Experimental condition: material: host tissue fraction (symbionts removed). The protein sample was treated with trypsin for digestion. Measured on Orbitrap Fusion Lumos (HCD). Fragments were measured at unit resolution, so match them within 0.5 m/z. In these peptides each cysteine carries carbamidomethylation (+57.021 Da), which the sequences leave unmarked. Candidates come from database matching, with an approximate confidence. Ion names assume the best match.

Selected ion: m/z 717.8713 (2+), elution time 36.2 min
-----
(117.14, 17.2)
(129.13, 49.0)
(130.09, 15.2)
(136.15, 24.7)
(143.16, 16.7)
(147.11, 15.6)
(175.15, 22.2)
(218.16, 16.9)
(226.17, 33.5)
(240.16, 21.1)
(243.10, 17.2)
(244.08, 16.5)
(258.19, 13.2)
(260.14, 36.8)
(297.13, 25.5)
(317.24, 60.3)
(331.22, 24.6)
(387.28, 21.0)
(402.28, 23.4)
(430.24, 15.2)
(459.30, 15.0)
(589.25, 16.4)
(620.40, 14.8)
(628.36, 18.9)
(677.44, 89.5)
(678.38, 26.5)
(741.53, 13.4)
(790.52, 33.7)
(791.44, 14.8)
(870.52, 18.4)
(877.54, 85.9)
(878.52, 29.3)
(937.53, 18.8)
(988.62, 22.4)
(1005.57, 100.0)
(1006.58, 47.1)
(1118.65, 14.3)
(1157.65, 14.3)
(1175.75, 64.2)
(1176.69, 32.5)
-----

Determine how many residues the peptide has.
14 residues in total.

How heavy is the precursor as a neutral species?
1433.728 Da, found by subtracting 1.00728 from the m/z and multiplying the difference by 2.

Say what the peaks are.
  175.15 y1
  243.10 b2-NH3
  260.14 b2
  317.24 b3
  402.28 a4
  430.24 b4
  620.40 y6
  628.36 b6-NH3
  677.44 y7
  678.38 y7 13C
  790.52 y8
  791.44 y8 13C
  877.54 y9
  878.52 y9 13C
  988.62 y10-NH3
  1005.57 y10
  1006.58 y10 13C
  1118.65 y11
  1157.65 y12-H2O
  1175.75 y12
  1176.69 y12 13C

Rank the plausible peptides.
VCGIQSIGGTSSLR
Estimated confidence: secure

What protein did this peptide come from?
Aspartate aminotransferase (A0A913YJN4), residues 101 to 114; number of other genes with the same peptide: 2.